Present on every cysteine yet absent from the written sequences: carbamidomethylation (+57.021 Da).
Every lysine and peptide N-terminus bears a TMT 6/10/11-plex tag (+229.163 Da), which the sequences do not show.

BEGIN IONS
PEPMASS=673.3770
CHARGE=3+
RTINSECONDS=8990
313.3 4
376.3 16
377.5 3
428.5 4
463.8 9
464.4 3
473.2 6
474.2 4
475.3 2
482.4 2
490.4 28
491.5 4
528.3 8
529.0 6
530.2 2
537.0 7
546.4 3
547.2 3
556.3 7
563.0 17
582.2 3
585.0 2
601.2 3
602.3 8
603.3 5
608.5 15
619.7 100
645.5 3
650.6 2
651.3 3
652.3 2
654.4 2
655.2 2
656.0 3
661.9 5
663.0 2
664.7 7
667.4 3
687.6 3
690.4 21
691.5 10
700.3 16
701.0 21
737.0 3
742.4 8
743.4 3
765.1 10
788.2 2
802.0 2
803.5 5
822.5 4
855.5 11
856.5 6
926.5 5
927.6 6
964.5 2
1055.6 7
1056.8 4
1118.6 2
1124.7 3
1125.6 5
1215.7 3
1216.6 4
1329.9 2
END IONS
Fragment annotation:
376.3: y(1)
463.8: b(6) 2+
482.4: y(6) 2+
490.4: y(2)
491.5: y(2) M+1
556.3: b(3)
582.2: y(8) 2+
602.3: y(3)-NH3
608.5: b(8) 2+
690.4: y(4)
691.5: y(4) M+1
700.3: b(10) 2+
742.4: b(4)
743.4: b(4) M+1
765.1: b(11) 2+
803.5: y(5)
855.5: b(5)
856.5: b(5) M+1
926.5: b(6)
1055.6: b(7)
1215.7: b(8)
Peptide: NIVWIAECIAQ[Deamidated]NK
Confidence: probable
Alternatives: NIVWIAECIAQN[Deamidated]K, outside chance
The doubt is over which residue is modified.
Mods: deamidation on Q11
Formula: C85[13C]8H150N20[15N]2O25S
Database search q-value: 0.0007
Source protein: V-type proton ATPase subunit (PAPYR_3653, A0ABQ8UM46)
Protein positions: 369-381
Neutral mass: 2017.109 Da
Order not shown by the fragments: N1-V3

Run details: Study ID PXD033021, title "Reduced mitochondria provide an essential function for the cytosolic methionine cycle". The material is from Paratrimastix pyriformis. Recorded for this sample: material: cells; tmt channels: differential centrifugation subcellular fractions (LOPIT). Enzyme: trypsin. Fragmentation by CID; spectra measured on Orbitrap Fusion. Low-resolution MS/MS; allow 0.5 m/z on fragment masses.